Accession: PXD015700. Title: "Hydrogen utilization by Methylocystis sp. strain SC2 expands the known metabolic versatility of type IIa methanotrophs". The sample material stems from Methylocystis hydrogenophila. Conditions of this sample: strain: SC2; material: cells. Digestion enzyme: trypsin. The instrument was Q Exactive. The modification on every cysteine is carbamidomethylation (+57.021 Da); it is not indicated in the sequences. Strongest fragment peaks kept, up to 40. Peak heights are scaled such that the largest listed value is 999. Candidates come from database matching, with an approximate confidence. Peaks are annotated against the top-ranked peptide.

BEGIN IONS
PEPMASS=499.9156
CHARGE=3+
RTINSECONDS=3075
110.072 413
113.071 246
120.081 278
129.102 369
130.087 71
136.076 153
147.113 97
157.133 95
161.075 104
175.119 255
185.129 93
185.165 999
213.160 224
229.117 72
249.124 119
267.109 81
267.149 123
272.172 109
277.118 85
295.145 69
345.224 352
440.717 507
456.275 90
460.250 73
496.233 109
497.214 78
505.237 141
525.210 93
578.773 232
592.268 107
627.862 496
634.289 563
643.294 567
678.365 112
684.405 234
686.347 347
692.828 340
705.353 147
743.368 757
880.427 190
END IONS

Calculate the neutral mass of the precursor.
By the relation M = (m/z − 1.00728) × 3, M is 1496.725 Da.

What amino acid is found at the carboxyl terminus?
R (arginine).

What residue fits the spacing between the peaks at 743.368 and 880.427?
The gap amounts to 137.059; the matching residue is histidine (H) at residue mass 137.059.

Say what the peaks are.
175.119: y1, 345.224: y3, 460.250: y4, 686.347: y6, 743.368: y7, 880.427: y8, 440.717: y8++, 505.237: y9++, 578.773: y10++, 643.294: y11++, 692.828: y12++, 213.160: b2, 496.233: y9-H2O++, 634.289: y11-H2O++, 185.165: a2, 229.117: internal VE, 249.124: internal EF-CO, 267.109: internal EH, 277.118: internal EF, 110.072: imm(H), 120.081: imm(F)

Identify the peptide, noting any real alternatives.
LVEFEHGPEDGLR, 0.99

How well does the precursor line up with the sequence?
Using the theoretical m/z of 499.9159, one obtains an error of -0.7 ppm.